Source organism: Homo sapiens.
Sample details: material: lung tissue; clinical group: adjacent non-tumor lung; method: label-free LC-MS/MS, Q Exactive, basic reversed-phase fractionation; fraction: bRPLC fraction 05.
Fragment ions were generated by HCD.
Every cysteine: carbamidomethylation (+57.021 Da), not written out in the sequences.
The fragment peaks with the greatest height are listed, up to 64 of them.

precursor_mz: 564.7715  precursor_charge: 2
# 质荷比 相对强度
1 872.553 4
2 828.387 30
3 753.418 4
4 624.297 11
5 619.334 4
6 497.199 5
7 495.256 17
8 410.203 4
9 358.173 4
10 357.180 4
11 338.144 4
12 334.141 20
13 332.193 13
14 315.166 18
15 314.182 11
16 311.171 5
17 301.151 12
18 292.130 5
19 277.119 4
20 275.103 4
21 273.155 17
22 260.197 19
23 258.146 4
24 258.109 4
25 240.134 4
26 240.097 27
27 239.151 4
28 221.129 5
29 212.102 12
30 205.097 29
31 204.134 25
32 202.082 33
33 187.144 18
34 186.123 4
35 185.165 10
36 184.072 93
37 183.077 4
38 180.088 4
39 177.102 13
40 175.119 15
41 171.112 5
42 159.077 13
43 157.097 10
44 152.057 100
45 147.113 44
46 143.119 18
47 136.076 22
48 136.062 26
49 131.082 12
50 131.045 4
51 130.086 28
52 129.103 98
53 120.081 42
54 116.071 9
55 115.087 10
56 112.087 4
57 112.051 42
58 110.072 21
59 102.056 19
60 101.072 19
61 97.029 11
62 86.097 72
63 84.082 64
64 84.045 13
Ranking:
  [Carbamyl]-SAVGFEYQGK	secure
Calculated mass: 1127.5247 Da
Precursor error: +3.3 ppm
Matched intensity: 54%
Species: Homo sapiens
Neutral mass: 1127.528 Da
Stretches of unproven order: none
What each peak is: 147.11 is y1; 204.13 is y2; 332.19 is y3; 495.26 is y4; 624.30 is y5; 828.39 is y7; 131.05 is b1; 202.08 is b2; 301.15 is b3; 358.17 is b4; 129.10 is y1-H2O; 130.09 is y1-NH3; 186.12 is y2-H2O; 314.18 is y3-H2O; 315.17 is y3-NH3; 184.07 is b2-H2O; 273.16 is a3; 334.14 is internal GFE; 497.20 is internal GFEY; 84.05 is immonium E-H2O; 84.08 is immonium K-NH3; 101.07 is immonium Q; 102.06 is immonium E; 120.08 is immonium F; 136.08 is immonium Y